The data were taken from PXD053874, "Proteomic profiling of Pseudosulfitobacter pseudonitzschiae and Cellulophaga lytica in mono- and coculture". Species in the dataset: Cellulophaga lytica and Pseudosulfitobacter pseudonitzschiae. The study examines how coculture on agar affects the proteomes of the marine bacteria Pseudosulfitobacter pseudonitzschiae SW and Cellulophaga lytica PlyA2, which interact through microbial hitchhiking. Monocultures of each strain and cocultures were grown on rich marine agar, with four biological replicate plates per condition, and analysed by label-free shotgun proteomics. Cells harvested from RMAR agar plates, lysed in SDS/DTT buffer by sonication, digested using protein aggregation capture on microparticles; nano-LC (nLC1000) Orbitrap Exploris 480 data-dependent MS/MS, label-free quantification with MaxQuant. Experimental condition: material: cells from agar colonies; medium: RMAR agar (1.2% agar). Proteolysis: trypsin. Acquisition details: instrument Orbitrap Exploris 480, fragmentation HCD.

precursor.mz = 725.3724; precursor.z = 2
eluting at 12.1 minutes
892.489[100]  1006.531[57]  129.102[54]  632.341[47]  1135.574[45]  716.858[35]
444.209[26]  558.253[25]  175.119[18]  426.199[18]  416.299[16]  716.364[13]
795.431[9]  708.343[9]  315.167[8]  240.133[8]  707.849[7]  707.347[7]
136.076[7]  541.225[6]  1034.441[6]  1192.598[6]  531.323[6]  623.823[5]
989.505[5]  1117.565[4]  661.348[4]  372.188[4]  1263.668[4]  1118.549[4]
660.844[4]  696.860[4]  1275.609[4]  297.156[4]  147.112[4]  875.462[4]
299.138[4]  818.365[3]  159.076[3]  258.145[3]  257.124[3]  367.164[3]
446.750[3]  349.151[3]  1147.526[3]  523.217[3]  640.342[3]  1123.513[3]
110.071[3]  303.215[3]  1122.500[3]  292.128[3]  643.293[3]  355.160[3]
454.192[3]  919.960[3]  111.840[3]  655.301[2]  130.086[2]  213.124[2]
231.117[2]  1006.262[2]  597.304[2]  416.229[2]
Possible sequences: {"GEKENPYTDLKR": "99%"}
Mods: none
Elemental formula: C62H100N18O22
Calculated monoisotopic mass: 1448.7260 Da
Error: +3.0 ppm
Matched intensity: 77%
Cleavages seen: 11 of 11
From protein: Peptidase M1 membrane alanine aminopeptidase (Celly_1304, F0RH91)
Location: 560-571
Protein's organism: Cellulophaga lytica
Neutral mass: 1448.730 Da
Peak labels: y1 = 175.12, y2 = 303.22, y3 = 416.30, y4 = 531.32, y6 = 795.43, y7 = 892.49, y7^2 = 446.75, y8 = 1006.53, y9 = 1135.57, y10 = 1263.67, y10^2 = 632.34, y11^2 = 696.86, b3 = 315.17, b4 = 444.21, b5 = 558.25, b6 = 655.30, b7 = 818.37, b9 = 1034.44, b10 = 1147.53, b11 = 1275.61, y7-NH3 = 875.46, y8-NH3 = 989.51, y9-H2O = 1117.57, y9-NH3 = 1118.55, y10-NH3^2 = 623.82, b3-H2O = 297.16, b4-H2O = 426.20, b5-NH3 = 541.23, a2 = 159.08, precursor-H2O^2 = 716.36, precursor-NH3^2 = 716.86, int. EK-H2O = 240.13, int. EK = 258.15, int. KEN = 372.19, imm(Y) = 136.08